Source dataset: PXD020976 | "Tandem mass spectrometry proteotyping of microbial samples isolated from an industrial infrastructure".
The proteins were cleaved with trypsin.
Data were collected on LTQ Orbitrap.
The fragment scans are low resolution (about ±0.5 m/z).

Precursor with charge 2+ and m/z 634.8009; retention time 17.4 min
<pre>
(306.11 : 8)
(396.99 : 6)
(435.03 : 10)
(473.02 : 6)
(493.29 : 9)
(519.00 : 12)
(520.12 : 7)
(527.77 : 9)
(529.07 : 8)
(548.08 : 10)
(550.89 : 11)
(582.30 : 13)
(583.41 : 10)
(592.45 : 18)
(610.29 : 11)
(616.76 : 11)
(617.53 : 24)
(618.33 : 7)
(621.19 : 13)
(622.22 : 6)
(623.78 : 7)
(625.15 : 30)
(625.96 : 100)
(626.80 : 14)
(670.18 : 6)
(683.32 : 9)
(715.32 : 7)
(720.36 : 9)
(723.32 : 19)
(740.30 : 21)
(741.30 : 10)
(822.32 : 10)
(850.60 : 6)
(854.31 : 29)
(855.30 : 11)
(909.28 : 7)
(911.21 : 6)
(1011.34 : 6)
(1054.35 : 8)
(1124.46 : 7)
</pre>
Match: VDSLNGTFEMR (confidence 0.99)
Mods: none; Chemical formula: C53H85N15O19S; Precursor error: +0.4 ppm; Share of listed intensity explained: 48%; Bonds covered: 7 of 10; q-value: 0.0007; Stretches of unproven order: V1-D2, S3-L4, M10-R11
Peak annotations:
| m/z | ion |
|---|---|
| 306.11 | y2 +MR |
| 435.03 | y3 +E |
| 582.30 | y4 +F |
| 683.32 | y5 +T |
| 740.30 | y6 +G |
| 854.31 | y7 +N |
| 1054.35 | y9 +SL |
| 527.77 | y9^2 |
| 723.32 | y6-NH3 |
| 670.18 | b7-NH3 |
| 625.96 | precursor-H2O^2 |
| 741.30 | y6 M+1 |
| 855.30 | y7 M+1 |